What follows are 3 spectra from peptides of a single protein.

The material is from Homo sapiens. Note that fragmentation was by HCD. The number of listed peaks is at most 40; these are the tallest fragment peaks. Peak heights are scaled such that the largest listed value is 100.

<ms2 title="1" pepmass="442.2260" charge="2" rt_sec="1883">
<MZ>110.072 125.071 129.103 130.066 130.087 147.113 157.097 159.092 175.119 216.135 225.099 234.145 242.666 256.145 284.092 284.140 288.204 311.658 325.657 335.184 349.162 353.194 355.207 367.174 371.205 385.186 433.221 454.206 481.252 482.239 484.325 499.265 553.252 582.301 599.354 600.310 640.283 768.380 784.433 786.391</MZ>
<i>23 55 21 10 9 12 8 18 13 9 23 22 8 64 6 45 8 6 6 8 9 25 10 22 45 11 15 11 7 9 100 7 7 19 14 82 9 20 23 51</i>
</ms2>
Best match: PWTQHSK [99%]
Peak identities: 110.072 [immonium H]; 129.103 [y1-H2O]; 130.087 [y1-NH3]; 147.113 [y1]; 159.092 [immonium W]; 216.135 [y2-H2O]; 225.099 [internal HS]; 234.145 [y2]; 256.145 [a2]; 284.140 [b2]; 325.657 [b5²⁺]; 353.194 [y3-H2O]; 367.174 [b3-H2O]; 371.205 [y3]; 385.186 [b3]; 433.221 [prec-H2O²⁺]; 454.206 [internal TQHS]; 481.252 [y4-H2O]; 482.239 [y4-NH3]; 499.265 [y4]; 553.252 [internal WTQH]; 582.301 [y5-H2O]; 600.310 [y5]; 768.380 [y6-H2O]; 786.391 [y6]

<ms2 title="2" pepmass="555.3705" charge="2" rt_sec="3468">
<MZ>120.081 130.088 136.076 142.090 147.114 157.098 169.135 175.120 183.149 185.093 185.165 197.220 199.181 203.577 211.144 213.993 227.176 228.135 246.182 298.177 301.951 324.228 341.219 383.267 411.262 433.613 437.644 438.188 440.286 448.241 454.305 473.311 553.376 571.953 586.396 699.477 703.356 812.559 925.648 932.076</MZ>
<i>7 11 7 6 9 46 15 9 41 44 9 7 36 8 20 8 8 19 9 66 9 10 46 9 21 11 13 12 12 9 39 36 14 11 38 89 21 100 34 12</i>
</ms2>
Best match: SPIIILNLVK [99%]
Peak identities: 130.088 [y1-NH3]; 147.114 [y1]; 157.098 [a2]; 183.149 [internal PI-CO]; 185.093 [b2]; 199.181 [internal II-CO]; 211.144 [internal PI]; 227.176 [internal II]; 228.135 [internal LN]; 246.182 [y2]; 298.177 [b3]; 324.228 [internal PII]; 341.219 [internal ILN]; 383.267 [a4]; 411.262 [b4]; 440.286 [internal LNLV]; 454.305 [internal IILN]; 473.311 [y4]; 586.396 [y5]; 699.477 [y6]; 812.559 [y7]; 925.648 [y8]

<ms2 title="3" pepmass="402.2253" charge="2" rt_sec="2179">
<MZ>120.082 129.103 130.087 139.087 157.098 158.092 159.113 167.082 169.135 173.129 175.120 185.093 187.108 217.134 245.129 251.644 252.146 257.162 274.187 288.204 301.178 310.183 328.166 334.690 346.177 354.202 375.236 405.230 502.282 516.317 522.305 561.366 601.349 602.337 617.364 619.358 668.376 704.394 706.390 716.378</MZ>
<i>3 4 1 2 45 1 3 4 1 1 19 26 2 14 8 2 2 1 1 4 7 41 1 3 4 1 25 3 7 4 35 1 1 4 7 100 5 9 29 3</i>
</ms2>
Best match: PSPFTVR [99%]
Peak identities: 120.082 [immonium F]; 157.098 [a2]; 158.092 [y1-NH3]; 167.082 [b2-H2O]; 175.120 [y1]; 185.093 [b2]; 217.134 [internal PF-CO]; 245.129 [internal PF]; 257.162 [y2-NH3]; 274.187 [y2]; 301.178 [y5-H2O²⁺]; 310.183 [y5²⁺]; 328.166 [internal PFT-H2O]; 346.177 [internal PFT]; 375.236 [y3]; 522.305 [y4]; 601.349 [y5-H2O]; 602.337 [y5-NH3]; 619.358 [y5]; 706.390 [y6]

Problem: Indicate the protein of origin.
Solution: Polyphosphoinositide phosphatase (FIG4, Q92562).

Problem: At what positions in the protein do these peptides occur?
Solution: SPIIILNLVK (370-379), PWTQHSK (562-568), PSPFTVR (710-716).

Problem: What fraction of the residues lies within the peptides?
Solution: 24 of the 907 residues, or 3%.